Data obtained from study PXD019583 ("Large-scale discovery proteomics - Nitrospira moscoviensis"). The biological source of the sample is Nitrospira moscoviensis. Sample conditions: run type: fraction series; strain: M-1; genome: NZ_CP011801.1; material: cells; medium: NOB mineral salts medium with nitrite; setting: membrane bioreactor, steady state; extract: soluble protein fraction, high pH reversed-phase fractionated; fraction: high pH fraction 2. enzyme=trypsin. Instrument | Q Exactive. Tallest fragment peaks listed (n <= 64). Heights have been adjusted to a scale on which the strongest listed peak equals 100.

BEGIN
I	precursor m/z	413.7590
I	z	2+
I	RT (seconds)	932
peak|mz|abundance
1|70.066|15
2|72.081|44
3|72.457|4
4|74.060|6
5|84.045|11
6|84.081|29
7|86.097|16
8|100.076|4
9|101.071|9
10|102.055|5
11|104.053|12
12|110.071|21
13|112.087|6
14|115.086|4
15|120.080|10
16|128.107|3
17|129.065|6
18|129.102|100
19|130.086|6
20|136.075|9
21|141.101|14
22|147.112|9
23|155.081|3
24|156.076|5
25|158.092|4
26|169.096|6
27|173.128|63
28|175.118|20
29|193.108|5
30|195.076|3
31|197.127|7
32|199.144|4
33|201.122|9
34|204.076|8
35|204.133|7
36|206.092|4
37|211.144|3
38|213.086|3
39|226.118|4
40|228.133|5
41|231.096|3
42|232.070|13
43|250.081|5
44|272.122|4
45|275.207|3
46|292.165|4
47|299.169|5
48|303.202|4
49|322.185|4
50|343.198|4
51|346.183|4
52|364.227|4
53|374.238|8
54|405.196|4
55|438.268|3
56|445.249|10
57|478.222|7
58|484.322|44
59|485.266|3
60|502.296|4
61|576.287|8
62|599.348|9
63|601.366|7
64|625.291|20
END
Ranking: {"VKDPLVR": "95%"}
PTMs: none
Formula: C37H67N11O10
Monoisotopic mass: 825.5072 Da
Cleavages seen: 4 of 6
Source protein: Histidinol dehydrogenase (hisD, A0A0K2G8J1)
Taxon: Nitrospira moscoviensis
Order not shown by the fragments: P4-V6
Fragment ions: 70.066 is immonium P | 72.081 is immonium V | 84.081 is immonium K-NH3 | 86.097 is immonium L/I | 112.087 is immonium R-NH3 | 158.092 is y1-NH3 | 175.118 is y1 | 211.144 is b2-NH3 | 343.198 is b3 | 364.227 is y6²⁺ | 484.322 is y4 | 599.348 is y5